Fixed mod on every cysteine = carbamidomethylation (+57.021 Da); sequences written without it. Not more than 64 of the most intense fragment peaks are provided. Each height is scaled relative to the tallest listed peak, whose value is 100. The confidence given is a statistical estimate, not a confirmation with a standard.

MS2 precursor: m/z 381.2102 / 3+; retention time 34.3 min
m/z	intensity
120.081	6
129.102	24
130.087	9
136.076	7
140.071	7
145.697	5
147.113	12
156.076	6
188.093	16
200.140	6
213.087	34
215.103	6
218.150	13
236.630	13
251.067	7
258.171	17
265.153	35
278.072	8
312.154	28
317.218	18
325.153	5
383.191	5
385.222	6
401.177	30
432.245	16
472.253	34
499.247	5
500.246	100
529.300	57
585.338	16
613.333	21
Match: DREVLPDVAK
Match probability: 0.99
Mods: none
Monoisotopic mass: 1140.6139 Da
Bond coverage: 7 of 9
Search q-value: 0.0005
Organism: Aspergillus oryzae
Observed mass: 1140.609 Da
Assigned peaks:
500.246 → b4
529.300 → y5
265.153 → y5^2
213.087 → internal PD
472.253 → a4
401.177 → b3
312.154 → internal PDV
129.102 → y1-18
613.333 → b5
317.218 → y3
585.338 → a5
432.245 → y4
218.150 → y2
147.113 → y1
130.087 → y1-17
385.222 → internal REV
215.103 → internal DV
200.140 → y2-18
383.191 → internal PDVA

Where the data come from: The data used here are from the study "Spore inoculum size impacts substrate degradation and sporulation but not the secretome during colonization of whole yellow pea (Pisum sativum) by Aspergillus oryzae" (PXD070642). The study covers Lathyrus oleraceus and Aspergillus oryzae RIB40. Conditions of this sample: material: aqueous extract of colonized pea; time: 7 days; medium: whole yellow pea (solid-state fermentation). The peptides come from proteins digested with trypsin. The instrument in this experiment was Orbitrap Exploris 480.